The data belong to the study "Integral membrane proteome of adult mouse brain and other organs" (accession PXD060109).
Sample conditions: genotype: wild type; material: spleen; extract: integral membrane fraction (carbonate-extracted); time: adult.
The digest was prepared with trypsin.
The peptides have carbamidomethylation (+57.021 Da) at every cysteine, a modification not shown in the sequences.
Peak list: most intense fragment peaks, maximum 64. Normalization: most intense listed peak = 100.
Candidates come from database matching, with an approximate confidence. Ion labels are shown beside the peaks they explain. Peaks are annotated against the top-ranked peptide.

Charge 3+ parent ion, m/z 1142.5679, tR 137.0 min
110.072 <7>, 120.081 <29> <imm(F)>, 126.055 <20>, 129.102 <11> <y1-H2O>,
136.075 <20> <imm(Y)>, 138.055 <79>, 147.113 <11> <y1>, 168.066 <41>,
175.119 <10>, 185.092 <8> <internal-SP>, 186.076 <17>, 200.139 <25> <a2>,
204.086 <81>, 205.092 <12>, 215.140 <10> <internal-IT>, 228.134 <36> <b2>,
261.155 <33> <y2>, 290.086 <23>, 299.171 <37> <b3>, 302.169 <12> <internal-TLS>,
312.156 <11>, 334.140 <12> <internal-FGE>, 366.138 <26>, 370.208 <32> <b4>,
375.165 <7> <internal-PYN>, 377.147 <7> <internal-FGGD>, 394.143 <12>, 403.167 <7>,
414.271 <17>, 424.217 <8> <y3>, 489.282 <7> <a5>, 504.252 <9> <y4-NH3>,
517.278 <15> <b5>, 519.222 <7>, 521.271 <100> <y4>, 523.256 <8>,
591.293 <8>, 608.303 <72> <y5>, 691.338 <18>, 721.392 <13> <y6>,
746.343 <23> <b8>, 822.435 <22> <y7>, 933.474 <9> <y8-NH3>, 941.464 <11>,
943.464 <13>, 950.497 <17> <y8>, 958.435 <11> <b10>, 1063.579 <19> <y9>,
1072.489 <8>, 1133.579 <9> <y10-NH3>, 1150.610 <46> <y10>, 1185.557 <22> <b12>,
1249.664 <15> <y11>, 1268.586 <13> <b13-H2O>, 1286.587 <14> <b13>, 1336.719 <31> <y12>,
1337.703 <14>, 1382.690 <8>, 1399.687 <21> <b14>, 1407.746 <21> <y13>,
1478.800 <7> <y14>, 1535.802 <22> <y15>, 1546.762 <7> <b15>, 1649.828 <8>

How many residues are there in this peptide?
Length: 34 residues.

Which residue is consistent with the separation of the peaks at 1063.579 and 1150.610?
Gap of 87.031 observed, consistent with residue mass 87.032 for serine (S).

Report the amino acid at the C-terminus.
Lysine, i.e. K.

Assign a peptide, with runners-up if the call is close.
NIAAFGGDPDNITIFGESAGAASVSLQTLSPYNK, 0.99

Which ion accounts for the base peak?
What appears at m/z 521.271 is y4, namely the last 4 residues (PYNK), charge 1+.

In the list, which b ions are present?
b2, b3, b4, b5, b8, b10, b12, b13, b14 and b15.

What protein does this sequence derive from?
Bile salt-activated lipase (Cel, Q64285), residues 197 to 230.

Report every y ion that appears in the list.
y1, y2, y3, y4, y5, y6, y7, y8, y9, y10, y11, y12, y13, y14 and y15.